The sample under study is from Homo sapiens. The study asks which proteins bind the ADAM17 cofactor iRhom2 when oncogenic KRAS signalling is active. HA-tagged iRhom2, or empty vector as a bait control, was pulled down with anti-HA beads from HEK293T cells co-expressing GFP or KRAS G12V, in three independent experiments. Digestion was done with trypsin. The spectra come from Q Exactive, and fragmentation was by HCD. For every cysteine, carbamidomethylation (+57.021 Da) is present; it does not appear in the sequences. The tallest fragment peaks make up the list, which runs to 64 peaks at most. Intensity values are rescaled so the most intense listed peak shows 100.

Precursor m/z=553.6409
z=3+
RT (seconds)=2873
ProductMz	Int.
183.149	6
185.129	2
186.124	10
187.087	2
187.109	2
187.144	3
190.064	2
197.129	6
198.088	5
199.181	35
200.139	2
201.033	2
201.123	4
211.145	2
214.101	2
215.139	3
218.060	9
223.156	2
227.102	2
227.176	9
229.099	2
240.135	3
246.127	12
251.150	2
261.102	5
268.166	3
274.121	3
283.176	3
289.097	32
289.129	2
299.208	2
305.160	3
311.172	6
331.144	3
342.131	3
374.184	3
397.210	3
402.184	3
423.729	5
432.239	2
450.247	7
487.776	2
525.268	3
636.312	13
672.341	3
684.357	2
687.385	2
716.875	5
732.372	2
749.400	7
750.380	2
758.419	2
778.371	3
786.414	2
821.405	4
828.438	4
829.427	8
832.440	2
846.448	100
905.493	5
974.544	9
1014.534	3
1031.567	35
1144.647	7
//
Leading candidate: LIAGCIGKPLGEQFR
Confidence: secure
Error: +2.1 ppm
Share of listed intensity explained: 81%
Backbone bonds with an ion: 8 of 14
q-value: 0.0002
Protein match: Exportin-5 (XPO5, Q9HAV4)
Measured neutral mass: 1657.901 Da
Residues the ladder does not order: A3-C5, G11-E12, Q13-R15
Annotation:
PL-28 internal	183.149
IA internal	185.129
GK internal	186.124
GC-28 internal	190.064
a2	199.181
PL internal	211.145
GC internal	218.060
b2	227.176
CI-28 internal	246.127
PLG internal	268.166
CI internal	274.121
GKP internal	283.176
AGC internal	289.097
IGK internal	299.208
y2-17	305.160
GCI internal	331.144
PLGE internal	397.210
IAGC internal	402.184
y7^2+	423.729
y3-18	432.239
y3	450.247
y8^2+	487.776
PLGEQ internal	525.268
y5	636.312
PLGEQF internal	672.341
y13^2+	716.875
y6-17	732.372
y6	749.400
y7-18	828.438
y7-17	829.427
y7	846.448
y8	974.544
y9-17	1014.534
y9	1031.567
y10	1144.647